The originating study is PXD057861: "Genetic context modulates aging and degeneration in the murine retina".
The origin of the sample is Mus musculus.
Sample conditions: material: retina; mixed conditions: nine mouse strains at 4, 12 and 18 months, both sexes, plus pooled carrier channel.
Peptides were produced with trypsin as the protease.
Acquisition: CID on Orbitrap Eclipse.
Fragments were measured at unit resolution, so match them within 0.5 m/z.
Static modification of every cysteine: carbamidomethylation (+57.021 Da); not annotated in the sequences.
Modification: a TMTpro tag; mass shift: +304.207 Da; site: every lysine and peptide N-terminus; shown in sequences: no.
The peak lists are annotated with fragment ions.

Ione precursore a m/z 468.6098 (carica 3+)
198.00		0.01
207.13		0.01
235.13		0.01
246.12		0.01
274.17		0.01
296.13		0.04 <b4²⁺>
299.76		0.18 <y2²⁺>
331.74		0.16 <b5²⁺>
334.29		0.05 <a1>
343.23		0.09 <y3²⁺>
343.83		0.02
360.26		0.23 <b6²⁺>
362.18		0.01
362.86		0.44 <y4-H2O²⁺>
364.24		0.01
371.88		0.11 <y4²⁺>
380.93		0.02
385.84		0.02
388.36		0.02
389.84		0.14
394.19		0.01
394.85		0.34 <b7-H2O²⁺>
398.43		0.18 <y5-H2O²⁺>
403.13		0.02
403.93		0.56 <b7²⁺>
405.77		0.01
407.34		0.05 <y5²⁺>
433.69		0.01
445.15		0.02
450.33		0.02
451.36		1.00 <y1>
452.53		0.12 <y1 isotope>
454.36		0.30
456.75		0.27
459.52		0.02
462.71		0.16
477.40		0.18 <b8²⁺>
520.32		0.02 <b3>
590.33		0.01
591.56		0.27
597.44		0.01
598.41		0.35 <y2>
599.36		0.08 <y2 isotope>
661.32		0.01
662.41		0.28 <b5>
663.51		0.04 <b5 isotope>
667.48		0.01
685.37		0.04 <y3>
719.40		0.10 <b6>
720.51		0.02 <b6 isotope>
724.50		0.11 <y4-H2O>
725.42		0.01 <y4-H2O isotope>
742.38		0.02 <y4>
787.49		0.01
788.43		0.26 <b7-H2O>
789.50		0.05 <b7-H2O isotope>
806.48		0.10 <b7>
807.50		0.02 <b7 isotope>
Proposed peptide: GTGAAGSFK (confident)
Molecular formula: C50[13C]14H104N12[15N]4O18
Calculated mass: 1402.8066 Da
Matched intensity: 78%
Bonds covered: 6 of 8
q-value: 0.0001
Organism: Mus musculus
Measured neutral mass: 1402.808 Da
Residues the ladder does not order: G1-G3